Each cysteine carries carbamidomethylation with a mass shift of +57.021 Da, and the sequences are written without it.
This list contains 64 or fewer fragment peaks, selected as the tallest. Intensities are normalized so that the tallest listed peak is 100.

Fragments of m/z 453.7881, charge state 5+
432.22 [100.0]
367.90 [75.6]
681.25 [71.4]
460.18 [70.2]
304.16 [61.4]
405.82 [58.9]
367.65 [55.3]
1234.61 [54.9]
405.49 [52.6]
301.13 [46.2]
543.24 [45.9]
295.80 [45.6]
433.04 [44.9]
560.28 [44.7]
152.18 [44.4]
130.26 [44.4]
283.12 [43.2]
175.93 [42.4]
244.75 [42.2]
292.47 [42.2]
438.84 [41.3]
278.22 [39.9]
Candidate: YHHM(+15.99)QDRDDM(+15.99)QSEQQER, probable, 90%
Share of listed intensity explained: 45%
Bond coverage: 6 of 16
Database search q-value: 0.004
Species: Caenorhabditis elegans
Observed mass: 2263.904 Da
Order not shown by the fragments: Y1-H2, H3-D9, Q11-E13, E16-R17
Assignments: 304.16 = y_2, 432.22 = y_3, 560.28 = y_4, 301.13 = b_2, 405.49 = b_9^3, 681.25 = b_10^2, 543.24 = y_4-17, 283.12 = b_2-18, 405.82 = b_9^3 iso1

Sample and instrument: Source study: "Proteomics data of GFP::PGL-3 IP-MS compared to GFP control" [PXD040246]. Organism: Caenorhabditis elegans. Conditions of this sample: material: embryos; treatment: heat stress (26 °C); extract: GFP-Trap immunoprecipitation. Enzyme used for proteolysis: trypsin. The fragmentation method was HCD, and the measurements were made on Orbitrap Exploris 480.